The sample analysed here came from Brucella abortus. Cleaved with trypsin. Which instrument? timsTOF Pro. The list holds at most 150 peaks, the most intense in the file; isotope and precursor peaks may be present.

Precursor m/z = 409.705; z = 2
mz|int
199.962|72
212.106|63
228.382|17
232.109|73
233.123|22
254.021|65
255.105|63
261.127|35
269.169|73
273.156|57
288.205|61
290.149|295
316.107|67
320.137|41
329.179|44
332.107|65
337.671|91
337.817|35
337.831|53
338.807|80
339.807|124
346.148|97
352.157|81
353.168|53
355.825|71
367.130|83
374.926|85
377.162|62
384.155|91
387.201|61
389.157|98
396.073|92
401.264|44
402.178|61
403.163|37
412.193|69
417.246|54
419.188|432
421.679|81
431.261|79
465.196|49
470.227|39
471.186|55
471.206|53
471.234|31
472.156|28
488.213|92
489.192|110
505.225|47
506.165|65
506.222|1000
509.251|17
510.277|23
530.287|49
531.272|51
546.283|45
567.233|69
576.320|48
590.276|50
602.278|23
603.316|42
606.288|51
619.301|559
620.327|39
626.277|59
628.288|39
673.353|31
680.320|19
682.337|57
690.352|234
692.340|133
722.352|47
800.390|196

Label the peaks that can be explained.
- y2 +DR, 290.15
- y3 +E, 419.19
- y4 +S, 506.22
- y5 +L, 619.30
- y6 +A, 690.35
- y4-H2O, 488.21
- y4-NH3, 489.19
- y5-NH3, 602.28
- b6-H2O, 626.28
- internal-SED, 332.11

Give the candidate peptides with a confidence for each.
QALSEDR - 99%